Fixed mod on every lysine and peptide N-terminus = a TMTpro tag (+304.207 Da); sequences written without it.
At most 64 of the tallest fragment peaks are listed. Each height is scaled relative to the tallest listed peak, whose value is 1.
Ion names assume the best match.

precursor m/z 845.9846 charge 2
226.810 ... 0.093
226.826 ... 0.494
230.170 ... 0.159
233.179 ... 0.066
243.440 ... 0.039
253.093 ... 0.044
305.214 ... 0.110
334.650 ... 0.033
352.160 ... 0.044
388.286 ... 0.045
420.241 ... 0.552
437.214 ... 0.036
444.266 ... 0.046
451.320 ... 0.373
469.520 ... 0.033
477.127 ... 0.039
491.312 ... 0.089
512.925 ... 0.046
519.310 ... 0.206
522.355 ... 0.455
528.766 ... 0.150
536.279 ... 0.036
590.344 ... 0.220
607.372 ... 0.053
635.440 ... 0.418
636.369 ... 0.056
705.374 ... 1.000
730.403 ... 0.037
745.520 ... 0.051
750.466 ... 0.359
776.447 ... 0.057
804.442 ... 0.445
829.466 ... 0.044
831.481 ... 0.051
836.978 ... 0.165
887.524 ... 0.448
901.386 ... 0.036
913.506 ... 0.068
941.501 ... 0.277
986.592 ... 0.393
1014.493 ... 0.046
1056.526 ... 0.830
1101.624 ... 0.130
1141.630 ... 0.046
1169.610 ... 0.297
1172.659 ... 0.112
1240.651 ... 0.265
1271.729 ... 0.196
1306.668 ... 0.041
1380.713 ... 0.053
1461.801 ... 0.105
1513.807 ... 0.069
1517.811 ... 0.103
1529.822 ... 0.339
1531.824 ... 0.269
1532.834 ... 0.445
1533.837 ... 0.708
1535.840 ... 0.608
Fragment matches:
* 451.320 = y1 +K
* 522.355 = y2 +A
* 635.440 = y3 +I
* 750.466 = y4 +D
* 887.524 = y5 +H
* 444.266 = y5^2
* 986.592 = y6 +V
* 1101.624 = y7 +D
* 1172.659 = y8 +A
* 1271.729 = y9 +V
* 636.369 = y9^2
* 420.241 = b1 +D
* 519.310 = b2 +V
* 590.344 = b3 +A
* 705.374 = b4 +D
* 804.442 = b5 +V
* 941.501 = b6 +H
* 1056.526 = b7 +D
* 528.766 = b7^2
* 1169.610 = b8 +I
* 1240.651 = b9 +A
* 491.312 = a2
* 776.447 = a5
* 913.506 = a6
* 836.978 = parent-18^2
* 253.093 = HD internal
* 352.160 = DVH internal
* 437.214 = HDIA internal
* 305.214 = tag ion
Best match: DVADVHDIAK
Confidence: very high
Chemical formula: C62[13C]14H125N15[15N]4O23; Calculated mass: 1689.9547 Da; Cleavages seen: 9 of 9; Observed mass: 1689.955 Da

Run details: Peptides were generated by digestion with trypsin. The data come from Orbitrap Fusion Lumos.